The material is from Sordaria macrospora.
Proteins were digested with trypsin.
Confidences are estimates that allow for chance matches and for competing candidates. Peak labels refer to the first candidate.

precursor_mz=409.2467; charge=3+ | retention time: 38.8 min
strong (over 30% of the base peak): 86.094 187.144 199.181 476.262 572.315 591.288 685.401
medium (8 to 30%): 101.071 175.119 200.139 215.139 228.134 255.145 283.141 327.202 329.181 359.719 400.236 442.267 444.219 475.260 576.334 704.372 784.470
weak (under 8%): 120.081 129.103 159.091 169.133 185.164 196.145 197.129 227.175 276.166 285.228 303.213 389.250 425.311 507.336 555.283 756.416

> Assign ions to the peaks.
immonium L/I 86.094
y1-H2O 129.103
a2 187.144
b2-H2O 197.129
int. IN-CO 200.139
b2 215.139
int. IN 228.134
y2 303.213
int. NLV 327.202
b3 329.181
y3-H2O 400.236
b4 442.267
y4 475.260
y5-NH3 555.283
y5 572.315
y6 685.401
y7 784.470

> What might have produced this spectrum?
TINLVLPGDRK
Conf.: 0.99

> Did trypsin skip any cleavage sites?
Missed after R10; count 1.

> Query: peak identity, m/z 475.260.
The m/z 475.260 peak is y4, meaning the last 4 residues (GDRK), charge 1+.

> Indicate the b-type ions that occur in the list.
b2, b3 and b4.